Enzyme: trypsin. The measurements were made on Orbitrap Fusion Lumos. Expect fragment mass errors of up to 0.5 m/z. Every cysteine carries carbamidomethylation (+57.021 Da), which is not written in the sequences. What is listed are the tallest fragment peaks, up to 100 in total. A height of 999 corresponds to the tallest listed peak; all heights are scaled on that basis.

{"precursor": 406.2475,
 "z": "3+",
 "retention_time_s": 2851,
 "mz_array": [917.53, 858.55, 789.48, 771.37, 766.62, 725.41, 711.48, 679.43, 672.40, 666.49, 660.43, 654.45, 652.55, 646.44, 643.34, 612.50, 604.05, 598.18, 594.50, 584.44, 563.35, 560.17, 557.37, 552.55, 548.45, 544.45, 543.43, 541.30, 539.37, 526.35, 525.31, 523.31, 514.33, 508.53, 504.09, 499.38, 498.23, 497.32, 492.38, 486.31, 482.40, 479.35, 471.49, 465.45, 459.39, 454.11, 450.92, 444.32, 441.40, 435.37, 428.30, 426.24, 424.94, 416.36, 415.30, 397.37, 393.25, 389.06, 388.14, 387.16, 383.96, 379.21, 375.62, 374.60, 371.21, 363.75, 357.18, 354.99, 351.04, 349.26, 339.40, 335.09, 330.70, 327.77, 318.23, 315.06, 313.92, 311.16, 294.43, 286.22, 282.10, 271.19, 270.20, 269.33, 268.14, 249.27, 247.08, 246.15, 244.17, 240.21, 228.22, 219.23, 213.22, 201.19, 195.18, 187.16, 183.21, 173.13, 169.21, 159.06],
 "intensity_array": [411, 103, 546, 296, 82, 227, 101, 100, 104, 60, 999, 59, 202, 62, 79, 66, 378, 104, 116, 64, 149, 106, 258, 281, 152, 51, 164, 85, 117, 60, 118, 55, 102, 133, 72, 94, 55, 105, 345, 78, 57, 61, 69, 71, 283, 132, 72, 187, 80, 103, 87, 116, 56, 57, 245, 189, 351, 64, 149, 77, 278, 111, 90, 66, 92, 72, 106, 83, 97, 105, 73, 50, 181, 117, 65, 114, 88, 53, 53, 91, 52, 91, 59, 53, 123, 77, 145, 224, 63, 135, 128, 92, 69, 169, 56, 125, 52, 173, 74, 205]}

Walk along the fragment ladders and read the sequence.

A precursor at m/z 406.2475 with charge 3+ means a neutral mass of 1215.721 Da.

y ladder as read from the C-terminus, with water plus a proton (19.018) as the base:
y2 246.15: +227.13 = possibly A + R, or K/Q + V, or L/I + N (order not shown)
y3 393.25: +147.10 = F
y4 492.38: +99.13 = V
y5 563.35: +70.97 = A
y6 660.43: +97.08 = P
y7 789.48: +129.05 = E
y8 917.53: +128.05 = K/Q
Gap from the last y ion to MH+: 299.20 = possibly L/I + W (order not shown)

b-ion series, N-terminus onward, starting at 1.007 (a proton):
b2 201.19: +200.18 = possibly A + E, or L/I + S, or T + V (order not shown)
b4 428.30: +227.11 = possibly A + R, or K/Q + V, or L/I + N (order not shown)
b5 557.37: +129.07 = E
b6 654.45: +97.08 = P
b7 725.41: +70.96 = A

Given the precursor mass, the b ion at 201.19 and the y ion at 917.53 break bonds that are 99.02 apart: V

Reading, N- to C-terminus: [gap 200.18]V(K/Q)EPAVF[gap 227.13] (unresolved stretches are given as masses).

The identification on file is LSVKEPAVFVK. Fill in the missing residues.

200.18 Da is LS, whose residues add up to 200.116.
227.13 Da is VK, whose residues add up to 227.163.
The whole peptide comes to 1215.723 Da, against 1215.721 measured.

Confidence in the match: 99%
Explained peaks: y6+ (660.43) | y7+ (789.48) | y8+ (917.53) | y3+ (393.25) | y4+ (492.38) | y8++ (459.39) | y10++ (552.55) | b5+ (557.37) | b7+ (725.41) | y2+ (246.15) | y6++ (330.70) | a2+ (173.13) | b2+ (201.19) | y5+ (563.35) | y2-H2O+ (228.22) | b6++ (327.77) | b5-H2O+ (539.37) | b4+ (428.30) | b9++ (486.31) | b6+ (654.45) | b2-H2O+ (183.21)